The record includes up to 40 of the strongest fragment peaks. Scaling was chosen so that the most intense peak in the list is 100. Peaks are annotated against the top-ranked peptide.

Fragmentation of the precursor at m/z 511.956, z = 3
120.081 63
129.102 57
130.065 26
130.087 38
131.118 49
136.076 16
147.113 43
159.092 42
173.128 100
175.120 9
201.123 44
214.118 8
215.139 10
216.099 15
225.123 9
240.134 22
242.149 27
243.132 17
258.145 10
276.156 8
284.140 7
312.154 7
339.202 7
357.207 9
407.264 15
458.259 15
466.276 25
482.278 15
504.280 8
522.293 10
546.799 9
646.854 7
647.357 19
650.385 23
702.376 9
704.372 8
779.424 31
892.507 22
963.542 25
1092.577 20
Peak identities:
120.08 imm(F)
129.10 y1-H2O
130.09 y1-NH3
147.11 y1
173.13 internal SL-CO
201.12 internal SL
215.14 internal LE-CO
216.10 internal QS
225.12 b2-NH3
240.13 internal EK-H2O
242.15 b2
243.13 internal LE
258.15 internal EK
312.15 b3-NH3
407.26 y3
482.28 y8 2+
504.28 y4-H2O
522.29 y4
546.80 y9 2+
646.85 y11 2+
650.39 y5
702.38 y12-NH3 2+
779.42 y6
892.51 y7
963.54 y8
1092.58 y9
Interpretation: LQSLEAIEKDFLK (prob. 99%)
Elemental formula: C70H116N16O22
Theoretical neutral mass: 1532.8450 Da
Share of listed intensity explained: 72%
Measured neutral mass: 1532.846 Da
Order taken from the database: L1-Q2, S3-L4, F11-L12

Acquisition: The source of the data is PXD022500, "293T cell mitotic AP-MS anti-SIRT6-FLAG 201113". The sample was sourced from Homo sapiens. Recorded for this sample: strain: HEK293T; material: cells; treatment: paclitaxel (mitotic arrest); time: mitosis; medium: DMEM with 10% fetal bovine serum; extract: anti-FLAG immunoprecipitation, in-gel digest. Enzyme: trypsin. Fragment spectra were generated by HCD and measured on Q Exactive HF.